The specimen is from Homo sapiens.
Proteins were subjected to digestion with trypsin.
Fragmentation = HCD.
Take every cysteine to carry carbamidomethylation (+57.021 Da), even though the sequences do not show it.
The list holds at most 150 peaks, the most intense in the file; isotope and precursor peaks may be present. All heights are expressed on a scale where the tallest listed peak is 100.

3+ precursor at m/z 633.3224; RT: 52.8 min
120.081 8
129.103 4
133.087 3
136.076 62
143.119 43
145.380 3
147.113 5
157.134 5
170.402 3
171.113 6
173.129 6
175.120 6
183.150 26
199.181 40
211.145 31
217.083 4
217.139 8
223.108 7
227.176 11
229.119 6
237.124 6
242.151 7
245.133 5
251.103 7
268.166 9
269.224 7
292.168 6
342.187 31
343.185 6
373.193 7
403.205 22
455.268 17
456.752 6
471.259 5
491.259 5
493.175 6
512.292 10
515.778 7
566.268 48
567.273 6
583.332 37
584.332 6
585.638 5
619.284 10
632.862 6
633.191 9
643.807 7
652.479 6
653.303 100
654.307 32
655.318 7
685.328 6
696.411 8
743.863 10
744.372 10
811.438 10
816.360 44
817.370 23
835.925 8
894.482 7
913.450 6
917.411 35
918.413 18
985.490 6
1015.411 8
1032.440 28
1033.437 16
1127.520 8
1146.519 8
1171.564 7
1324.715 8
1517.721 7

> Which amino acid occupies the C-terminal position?
Arginine [R].

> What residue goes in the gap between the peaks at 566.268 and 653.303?
The spacing of 87.035 matches serine (S), whose residue mass is 87.032.

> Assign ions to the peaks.
136.076 Imm-Y, 143.119 a2, 171.113 b2, 175.120 y1, 183.150 internal LP-CO, 211.145 internal LP, 217.083 internal DT, 217.139 internal LM-CO, 223.108 internal YS-CO, 229.119 internal ID, 242.151 internal IQ, 245.133 internal LM, 251.103 internal YS, 268.166 b3, 342.187 internal PLM, 373.193 internal MIQ, 403.205 y3, 455.268 internal LPLM, 512.292 b5, 566.268 y4, 567.273 y4+i, 583.332 internal PLMIQ, 584.332 internal PLMIQ+i, 653.303 y5, 654.307 y5+i, 685.328 y11-NH3^2, 696.411 internal PLMIQI, 816.360 y6, 817.370 y6+i, 917.411 y7, 918.413 y7+i, 1015.411 y8-NH3, 1032.440 y8, 1033.437 y8+i, 1127.520 y9-H2O, 1517.721 y12

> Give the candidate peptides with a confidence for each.
  GLPLMIQIDTYSYNNR - near certain

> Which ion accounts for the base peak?
Peak m/z 653.303 -> y5: the last 5 residues (SYNNR), charge 1+.

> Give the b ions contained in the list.
b2, b3 and b5.

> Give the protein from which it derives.
Grainyhead-like protein 2 homolog (GRHL2, Q6ISB3), residues 386 to 401.